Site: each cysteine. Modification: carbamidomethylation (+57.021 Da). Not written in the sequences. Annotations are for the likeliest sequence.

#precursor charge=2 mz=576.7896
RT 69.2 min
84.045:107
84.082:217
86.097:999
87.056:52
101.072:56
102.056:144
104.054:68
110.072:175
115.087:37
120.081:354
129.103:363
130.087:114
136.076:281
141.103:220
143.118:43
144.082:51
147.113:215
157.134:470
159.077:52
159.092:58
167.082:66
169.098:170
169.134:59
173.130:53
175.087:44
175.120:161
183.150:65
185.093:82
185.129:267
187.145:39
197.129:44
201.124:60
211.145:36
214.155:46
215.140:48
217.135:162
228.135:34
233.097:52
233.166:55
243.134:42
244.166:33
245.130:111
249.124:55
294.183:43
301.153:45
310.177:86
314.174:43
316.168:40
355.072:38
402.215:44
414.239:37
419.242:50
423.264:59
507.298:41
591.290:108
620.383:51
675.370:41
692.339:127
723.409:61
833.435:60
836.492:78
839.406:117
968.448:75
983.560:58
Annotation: 84.045 (Imm-E-H2O); 86.097 (Imm-L/I); 102.056 (Imm-E); 120.081 (Imm-F); 157.134 (a2+); 175.120 (y1+); 185.129 (b2+); 314.174 (b3+); 402.215 (y3-NH3+); 419.242 (y3+); 591.290 (y5+); 692.339 (y6+); 839.406 (y7+); 968.448 (y8+)
Matches:
* ALEFTGS(fo)PFR	85%
Mods: formylation on S7
Monoisotopic mass: 1151.5611 Da
Precursor error: +3.1 ppm
Neutral mass: 1151.565 Da
Order taken from the database: A1-L2, G6-S7, P8-F9

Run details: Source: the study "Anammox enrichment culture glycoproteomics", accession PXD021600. Organisms in this study: Candidatus Kuenenia stuttgartensis and Candidatus Brocadia sapporoensis. Sample conditions: material: enrichment culture biomass. Digest: trypsin. Instrument: Q Exactive, HCD.